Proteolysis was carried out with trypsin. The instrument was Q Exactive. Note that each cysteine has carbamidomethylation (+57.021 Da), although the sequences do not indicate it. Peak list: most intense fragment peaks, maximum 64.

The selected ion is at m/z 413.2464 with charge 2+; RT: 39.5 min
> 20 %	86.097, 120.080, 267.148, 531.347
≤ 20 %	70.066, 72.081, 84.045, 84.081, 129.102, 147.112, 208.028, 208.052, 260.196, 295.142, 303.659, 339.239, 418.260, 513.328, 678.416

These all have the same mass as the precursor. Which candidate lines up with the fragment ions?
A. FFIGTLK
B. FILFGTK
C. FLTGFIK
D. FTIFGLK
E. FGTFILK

A (FFIGTLK). Matching the b and y ions to the spectrum gives 6 for A, 2 for B, 3 for C, 3 for D and 3 for E.

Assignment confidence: secure, 99%
Annotated peaks: y1 147.112; y2 260.196; y4 418.260; y5 531.347; y6 678.416; b2 295.142; y1-H2O 129.102; a2 267.148; imm(K-NH3) 84.081; imm(L/I) 86.097; imm(F) 120.080